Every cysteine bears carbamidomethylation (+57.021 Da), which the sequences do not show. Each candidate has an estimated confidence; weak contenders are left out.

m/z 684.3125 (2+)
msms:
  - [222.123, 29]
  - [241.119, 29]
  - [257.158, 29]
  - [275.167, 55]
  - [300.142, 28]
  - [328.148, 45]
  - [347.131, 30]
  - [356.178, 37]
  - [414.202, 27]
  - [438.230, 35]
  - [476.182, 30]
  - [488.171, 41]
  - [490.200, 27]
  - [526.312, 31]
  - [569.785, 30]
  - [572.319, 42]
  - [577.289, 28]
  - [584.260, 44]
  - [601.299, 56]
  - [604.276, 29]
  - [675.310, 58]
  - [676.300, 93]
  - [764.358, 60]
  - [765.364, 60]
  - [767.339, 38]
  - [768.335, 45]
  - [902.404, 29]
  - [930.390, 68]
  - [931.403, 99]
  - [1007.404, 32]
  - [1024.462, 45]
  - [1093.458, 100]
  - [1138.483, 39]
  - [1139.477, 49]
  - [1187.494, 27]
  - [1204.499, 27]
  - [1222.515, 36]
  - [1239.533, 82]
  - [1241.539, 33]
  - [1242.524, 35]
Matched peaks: 1093.46 b8, 1239.53 y9, 930.39 b7, 764.36 y5, 675.31 prec-H2O++, 601.30 y4, 275.17 y2, 1139.48 y8 M+1, 328.15 b3-NH3, 1138.48 y8, 767.34 b6, 1222.52 y9-NH3, 438.23 y3, 476.18 internal TDVC, 257.16 y2-H2O, 604.28 b5, 902.40 a7, 1204.50 b9-NH3
What it could be:
1) KTDVCYYYQK [near certain]
Calculated monoisotopic mass: 1366.6227 Da | Mass error: -9.0 ppm | Explained intensity: 49% | Backbone bonds with an ion: 6 of 9 | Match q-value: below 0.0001 | Protein match: Beta-galactoside alpha-2,6-sialyltransferase 1 (ST6GAL1, P15907) | Protein positions: 349-358 | Precursor neutral mass: 1366.610 Da | Order taken from the database: D3-C5, Q9-K10

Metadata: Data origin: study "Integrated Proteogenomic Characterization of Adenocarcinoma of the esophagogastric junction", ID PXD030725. Sampled organism(s): Homo sapiens. The enzyme used for digestion was trypsin. Run on autoflex.